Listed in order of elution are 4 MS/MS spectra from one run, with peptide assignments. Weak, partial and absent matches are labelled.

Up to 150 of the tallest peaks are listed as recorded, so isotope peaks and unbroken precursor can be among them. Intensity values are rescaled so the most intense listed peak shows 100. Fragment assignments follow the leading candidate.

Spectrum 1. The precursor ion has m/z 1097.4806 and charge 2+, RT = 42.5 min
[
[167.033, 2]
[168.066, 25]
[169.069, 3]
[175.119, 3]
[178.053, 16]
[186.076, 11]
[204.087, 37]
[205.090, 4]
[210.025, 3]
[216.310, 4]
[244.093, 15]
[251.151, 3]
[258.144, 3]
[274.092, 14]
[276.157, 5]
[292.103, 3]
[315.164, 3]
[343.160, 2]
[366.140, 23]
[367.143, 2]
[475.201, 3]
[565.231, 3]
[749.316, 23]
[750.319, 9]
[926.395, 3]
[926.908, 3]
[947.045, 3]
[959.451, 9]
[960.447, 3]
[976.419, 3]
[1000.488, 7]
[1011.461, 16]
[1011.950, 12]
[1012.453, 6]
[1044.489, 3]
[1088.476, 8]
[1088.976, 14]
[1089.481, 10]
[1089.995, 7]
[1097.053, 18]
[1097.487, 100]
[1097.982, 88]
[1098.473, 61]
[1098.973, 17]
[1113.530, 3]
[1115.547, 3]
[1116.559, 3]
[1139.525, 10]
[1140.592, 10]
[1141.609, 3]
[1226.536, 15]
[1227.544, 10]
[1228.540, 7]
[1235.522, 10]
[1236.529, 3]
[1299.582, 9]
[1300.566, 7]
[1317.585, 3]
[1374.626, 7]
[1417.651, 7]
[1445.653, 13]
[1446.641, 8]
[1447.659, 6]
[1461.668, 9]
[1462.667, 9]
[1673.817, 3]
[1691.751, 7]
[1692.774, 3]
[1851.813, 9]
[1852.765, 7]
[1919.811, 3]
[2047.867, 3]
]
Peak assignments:
m/z 276.157: y2 +EK
m/z 565.231: y4 +C[Carbamidomethyl]E
m/z 749.316: y6 +PS
m/z 959.451: y8 +PL
m/z 1115.547: y9 +R
m/z 1374.626: y11 +GW[Oxidation]
m/z 1461.668: y12 +S
m/z 1691.751: y14 +TE
m/z 1851.813: y15 +C[Carbamidomethyl]
m/z 926.395: y15^2
m/z 1011.461: y17^2 +AV
m/z 244.093: b3 +GDA
m/z 343.160: b4 +V
m/z 1235.522: b11
m/z 1445.653: b13 +PL
m/z 2047.867: b18
m/z 258.144: y2-H2O
m/z 1417.651: a13
m/z 1088.476: precursor-H2O^2
m/z 1088.976: precursor-NH3^2
m/z 1097.487: precursor^2
m/z 750.319: y6 isotope
m/z 960.447: y8 isotope
m/z 1089.481: precursor-NH3^2 isotope
m/z 1097.982: precursor^2 isotope
m/z 1116.559: y9 isotope
m/z 1236.529: b11 isotope
m/z 1462.667: y12 isotope
Possible sequences:
  GDAVC[Carbamidomethyl]TESGW[Oxidation]RPLPSC[Carbamidomethyl]EEK, more likely than not, 70%

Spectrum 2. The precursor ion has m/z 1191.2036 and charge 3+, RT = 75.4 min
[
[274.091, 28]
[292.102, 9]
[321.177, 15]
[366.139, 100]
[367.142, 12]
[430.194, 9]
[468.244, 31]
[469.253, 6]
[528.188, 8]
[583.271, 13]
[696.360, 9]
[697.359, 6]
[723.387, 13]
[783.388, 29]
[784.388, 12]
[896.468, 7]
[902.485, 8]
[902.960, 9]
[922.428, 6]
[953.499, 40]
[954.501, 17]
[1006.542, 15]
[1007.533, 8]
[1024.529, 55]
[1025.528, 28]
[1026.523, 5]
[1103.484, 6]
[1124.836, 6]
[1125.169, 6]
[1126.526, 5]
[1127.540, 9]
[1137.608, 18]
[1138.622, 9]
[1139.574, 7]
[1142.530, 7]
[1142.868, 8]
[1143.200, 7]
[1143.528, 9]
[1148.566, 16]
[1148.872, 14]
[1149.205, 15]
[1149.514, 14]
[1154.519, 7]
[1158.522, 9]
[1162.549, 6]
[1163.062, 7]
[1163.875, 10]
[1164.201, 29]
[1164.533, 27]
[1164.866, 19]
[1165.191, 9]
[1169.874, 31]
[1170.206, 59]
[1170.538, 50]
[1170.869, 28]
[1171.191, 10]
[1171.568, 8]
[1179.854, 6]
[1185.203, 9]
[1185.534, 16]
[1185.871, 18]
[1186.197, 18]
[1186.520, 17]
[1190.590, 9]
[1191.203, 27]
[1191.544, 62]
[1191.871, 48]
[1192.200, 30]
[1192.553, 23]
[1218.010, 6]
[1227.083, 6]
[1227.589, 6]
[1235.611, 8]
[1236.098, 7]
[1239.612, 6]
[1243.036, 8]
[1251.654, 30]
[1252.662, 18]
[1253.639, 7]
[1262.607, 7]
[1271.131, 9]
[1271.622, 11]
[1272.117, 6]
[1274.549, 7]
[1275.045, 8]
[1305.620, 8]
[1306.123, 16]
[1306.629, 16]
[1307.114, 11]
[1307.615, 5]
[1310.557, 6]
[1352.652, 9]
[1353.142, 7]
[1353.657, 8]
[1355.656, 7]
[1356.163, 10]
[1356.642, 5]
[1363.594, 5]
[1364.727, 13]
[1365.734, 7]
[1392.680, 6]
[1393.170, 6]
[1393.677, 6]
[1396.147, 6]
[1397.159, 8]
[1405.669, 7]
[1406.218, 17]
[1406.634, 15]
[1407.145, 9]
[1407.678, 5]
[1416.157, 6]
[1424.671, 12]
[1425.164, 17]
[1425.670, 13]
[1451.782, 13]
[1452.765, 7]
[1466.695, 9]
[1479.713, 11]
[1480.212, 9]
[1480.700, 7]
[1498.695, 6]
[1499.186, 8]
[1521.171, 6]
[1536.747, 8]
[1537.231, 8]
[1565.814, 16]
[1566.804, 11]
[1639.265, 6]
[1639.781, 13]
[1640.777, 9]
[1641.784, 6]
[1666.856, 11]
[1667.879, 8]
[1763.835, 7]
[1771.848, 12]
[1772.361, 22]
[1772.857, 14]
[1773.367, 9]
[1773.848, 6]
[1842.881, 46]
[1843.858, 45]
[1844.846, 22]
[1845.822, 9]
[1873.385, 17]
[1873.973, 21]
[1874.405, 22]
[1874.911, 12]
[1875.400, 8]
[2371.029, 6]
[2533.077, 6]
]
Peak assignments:
m/z 321.177: y3 +SSK
m/z 468.244: y4 +F
m/z 583.271: y5 +D
m/z 696.360: y6 +L
m/z 783.388: y7 +S
m/z 896.468: y8 +L
m/z 953.499: y9 +G
m/z 1024.529: y10 +A
m/z 1137.608: y11 +I
m/z 1251.654: y12 +N
m/z 1364.727: y13 +L
m/z 1451.782: y14 +S
m/z 1565.814: y15 +N
m/z 1666.856: y16 +T
m/z 1235.611: y22^2
m/z 1271.131: y23^2 +A
m/z 1352.652: y24^2 +Y
m/z 1396.147: y25^2 +S
m/z 1424.671: y26^2 +G
m/z 430.194: b4
m/z 1218.010: b21^2
m/z 1274.549: b22^2 +I
m/z 1162.549: y21-NH3^2
m/z 1392.680: y26-CH4SO^2
m/z 1416.157: y26-NH3^2
m/z 1169.874: precursor-CH4SO^3
m/z 1185.203: precursor-H2O^3
m/z 1191.203: precursor^3
m/z 697.359: y6 isotope
m/z 784.388: y7 isotope
m/z 954.501: y9 isotope
m/z 1025.528: y10 isotope
m/z 1026.523: y10 2nd isotope
m/z 1170.206: precursor-CH4SO^3 isotope
m/z 1170.538: precursor-CH4SO^3 2nd isotope
m/z 1170.869: precursor-CH4SO^3 3rd isotope
m/z 1185.534: precursor-H2O^3 isotope
m/z 1185.871: precursor-H2O^3 2nd isotope
m/z 1186.197: precursor-H2O^3 3rd isotope
m/z 1191.544: precursor^3 isotope
m/z 1191.871: precursor^3 2nd isotope
m/z 1192.200: precursor^3 3rd isotope
m/z 1252.662: y12 isotope
m/z 1271.622: y23^2 isotope
m/z 1272.117: y23^2 2nd isotope
m/z 1275.045: b22^2 isotope
m/z 1353.142: y24^2 isotope
m/z 1365.734: y13 isotope
m/z 1393.170: y26-CH4SO^2 isotope
m/z 1393.677: y26-CH4SO^2 2nd isotope
m/z 1425.164: y26^2 isotope
m/z 1425.670: y26^2 2nd isotope
m/z 1566.804: y15 isotope
Possible sequences:
  LSNDMM[Dioxidation]GSYAEM[Oxidation]KFDHTNSLNIAGLSLDFSSK, about even, 45%
  LSNDM[Dioxidation]MGSYAEM[Oxidation]KFDHTNSLNIAGLSLDFSSK, about even, 40%

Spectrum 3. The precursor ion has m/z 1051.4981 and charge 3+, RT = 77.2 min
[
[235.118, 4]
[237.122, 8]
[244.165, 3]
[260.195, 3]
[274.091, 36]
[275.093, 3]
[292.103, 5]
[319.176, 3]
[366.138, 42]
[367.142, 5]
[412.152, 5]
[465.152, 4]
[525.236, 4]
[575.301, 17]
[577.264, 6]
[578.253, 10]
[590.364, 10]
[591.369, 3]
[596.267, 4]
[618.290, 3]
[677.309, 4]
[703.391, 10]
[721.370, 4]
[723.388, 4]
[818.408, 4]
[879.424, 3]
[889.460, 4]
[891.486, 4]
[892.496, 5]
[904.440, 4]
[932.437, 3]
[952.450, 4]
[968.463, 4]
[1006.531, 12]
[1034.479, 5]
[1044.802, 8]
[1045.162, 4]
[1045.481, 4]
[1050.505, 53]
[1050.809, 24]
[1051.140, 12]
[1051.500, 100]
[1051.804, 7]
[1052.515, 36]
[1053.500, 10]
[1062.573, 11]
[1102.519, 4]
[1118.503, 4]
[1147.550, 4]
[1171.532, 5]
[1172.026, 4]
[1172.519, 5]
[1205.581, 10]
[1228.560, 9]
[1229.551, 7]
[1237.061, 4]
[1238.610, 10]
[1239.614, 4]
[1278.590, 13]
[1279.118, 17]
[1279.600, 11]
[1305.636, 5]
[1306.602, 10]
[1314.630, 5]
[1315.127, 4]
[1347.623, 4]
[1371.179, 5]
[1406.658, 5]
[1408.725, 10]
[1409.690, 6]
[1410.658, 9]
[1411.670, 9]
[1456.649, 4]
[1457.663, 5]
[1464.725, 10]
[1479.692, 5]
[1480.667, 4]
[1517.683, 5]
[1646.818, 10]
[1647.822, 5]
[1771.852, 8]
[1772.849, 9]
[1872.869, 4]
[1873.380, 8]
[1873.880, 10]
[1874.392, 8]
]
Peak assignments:
m/z 575.301: y5
m/z 703.391: y6 +K
m/z 818.408: y7 +D
m/z 889.460: y8 +A
m/z 1238.610: y11 +SVY
m/z 1408.725: y13 +GL
m/z 1205.581: y21^2
m/z 1279.118: y22^2 +F
m/z 1314.630: y23^2 +A
m/z 1371.179: y24^2 +L
m/z 412.152: b3 +TYM[Oxidation]
m/z 525.236: b4 +L
m/z 596.267: b5 +A
m/z 1305.636: y23-H2O^2
m/z 1517.683: y26-NH3^2
m/z 578.253: b5-H2O
m/z 237.122: a2
m/z 1045.481: precursor-H2O^3
m/z 1051.500: precursor^3
m/z 1239.614: y11 isotope
m/z 1315.127: y23^2 isotope
Possible sequences:
  TYM[Oxidation]LAFDVNDEKN[Deamidated]WGLSVYADKPETTK, about even, 40%
  TYM[Oxidation]LAFDVN[Deamidated]DEKNWGLSVYADKPETTK, about even, 40%

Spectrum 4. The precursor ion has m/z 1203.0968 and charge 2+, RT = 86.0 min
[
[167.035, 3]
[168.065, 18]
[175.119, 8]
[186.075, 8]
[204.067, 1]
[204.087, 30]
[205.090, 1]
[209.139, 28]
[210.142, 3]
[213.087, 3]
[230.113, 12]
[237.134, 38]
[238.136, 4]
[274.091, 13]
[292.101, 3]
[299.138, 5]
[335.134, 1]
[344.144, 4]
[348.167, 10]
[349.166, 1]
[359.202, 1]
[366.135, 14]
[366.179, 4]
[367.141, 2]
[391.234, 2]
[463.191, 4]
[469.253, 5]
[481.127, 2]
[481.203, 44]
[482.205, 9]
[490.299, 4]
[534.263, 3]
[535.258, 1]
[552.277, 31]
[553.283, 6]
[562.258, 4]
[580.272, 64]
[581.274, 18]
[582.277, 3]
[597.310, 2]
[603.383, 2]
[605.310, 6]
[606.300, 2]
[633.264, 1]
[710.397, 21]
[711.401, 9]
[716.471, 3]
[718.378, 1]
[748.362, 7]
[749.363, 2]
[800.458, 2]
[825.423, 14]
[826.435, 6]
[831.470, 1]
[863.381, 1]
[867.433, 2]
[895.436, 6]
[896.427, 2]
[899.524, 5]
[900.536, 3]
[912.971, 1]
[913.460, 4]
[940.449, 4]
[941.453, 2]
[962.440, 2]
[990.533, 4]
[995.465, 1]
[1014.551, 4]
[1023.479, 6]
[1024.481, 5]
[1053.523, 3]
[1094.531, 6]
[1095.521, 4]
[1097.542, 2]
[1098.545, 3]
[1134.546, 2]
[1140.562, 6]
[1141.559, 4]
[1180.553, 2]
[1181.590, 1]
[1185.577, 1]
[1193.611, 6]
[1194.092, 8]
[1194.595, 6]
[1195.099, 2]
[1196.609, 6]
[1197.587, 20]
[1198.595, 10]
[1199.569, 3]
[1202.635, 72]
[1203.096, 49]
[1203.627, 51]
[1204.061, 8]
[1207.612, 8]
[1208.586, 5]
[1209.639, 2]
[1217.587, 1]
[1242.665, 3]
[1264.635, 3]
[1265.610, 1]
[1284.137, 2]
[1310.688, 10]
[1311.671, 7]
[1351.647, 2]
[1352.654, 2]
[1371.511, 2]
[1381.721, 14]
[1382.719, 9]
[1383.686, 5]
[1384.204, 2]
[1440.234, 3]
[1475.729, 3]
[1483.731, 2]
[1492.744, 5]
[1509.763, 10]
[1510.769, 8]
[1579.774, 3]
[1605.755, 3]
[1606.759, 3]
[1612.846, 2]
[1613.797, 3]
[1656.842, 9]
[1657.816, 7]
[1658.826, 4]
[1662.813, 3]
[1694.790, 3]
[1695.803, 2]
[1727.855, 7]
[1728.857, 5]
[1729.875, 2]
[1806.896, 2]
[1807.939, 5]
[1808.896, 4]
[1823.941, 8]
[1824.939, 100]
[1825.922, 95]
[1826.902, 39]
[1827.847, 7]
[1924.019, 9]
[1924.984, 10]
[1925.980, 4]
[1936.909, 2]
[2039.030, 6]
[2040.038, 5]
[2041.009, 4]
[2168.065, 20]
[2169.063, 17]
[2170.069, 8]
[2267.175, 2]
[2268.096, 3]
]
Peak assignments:
m/z 175.119: y1 +R
m/z 469.253: y3 +FF
m/z 597.310: y4 +Q
m/z 710.397: y5 +L
m/z 825.423: y6 +D
m/z 940.449: y7 +N[Deamidated]
m/z 1053.523: y8 +L
m/z 1140.562: y9 +S
m/z 1197.587: y10 +G
m/z 1310.688: y11 +L
m/z 1381.721: y12 +A
m/z 1509.763: y13 +Q
m/z 1656.842: y14 +F
m/z 1727.855: y15 +A
m/z 1824.939: y16 +P
m/z 912.971: y16^2
m/z 1924.019: y17 +V
m/z 2039.030: y18 +D
m/z 2168.065: y19 +E
m/z 2267.175: y20 +V
m/z 237.134: b2 +HV
m/z 366.179: b3 +E
m/z 481.203: b4 +D
m/z 580.272: b5 +V
m/z 748.362: b7 +PA
m/z 895.436: b8 +F
m/z 1023.479: b9 +Q
m/z 1094.531: b10 +A
m/z 1207.612: b11 +L
m/z 1264.635: b12 +G
m/z 1351.647: b13 +S
m/z 1579.774: b15 +LN[Deamidated]
m/z 1694.790: b16 +D
m/z 1180.553: y10-NH3
m/z 1492.744: y13-NH3
m/z 1806.896: y16-H2O
m/z 348.167: b3-H2O
m/z 463.191: b4-H2O
m/z 562.258: b5-H2O
m/z 209.139: a2
m/z 552.277: a5
m/z 867.433: a8
m/z 1193.611: precursor-H2O^2
m/z 1194.092: precursor-NH3^2
m/z 344.144: internal-VED
m/z 210.142: a2 isotope
m/z 238.136: b2 isotope
m/z 482.205: b4 isotope
m/z 553.283: a5 isotope
m/z 581.274: b5 isotope
m/z 582.277: b5 2nd isotope
m/z 711.401: y5 isotope
m/z 749.363: b7 isotope
m/z 941.453: y7 isotope
m/z 1024.481: b9 isotope
m/z 1141.559: y9 isotope
m/z 1194.595: precursor-NH3^2 isotope
m/z 1195.099: precursor-NH3^2 2nd isotope
m/z 1198.595: y10 isotope
m/z 1352.654: b13 isotope
m/z 1382.719: y12 isotope
m/z 1510.769: y13 isotope
m/z 1695.803: b16 isotope
m/z 1728.857: y15 isotope
m/z 1729.875: y15 2nd isotope
m/z 2040.038: y18 isotope
m/z 2169.063: y19 isotope
m/z 2170.069: y19 2nd isotope
Possible sequences:
  HVEDVPAFQALGSLN[Deamidated]DLQFFR at M+1, highly likely, 90%

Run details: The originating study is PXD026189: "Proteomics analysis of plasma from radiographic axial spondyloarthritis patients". Source organism: Homo sapiens. Experimental condition: material: depleted plasma; treatment: adalimumab; clinical group: axial spondyloarthritis, non-responder. The digest was prepared with trypsin. The instrument was Q Exactive HF.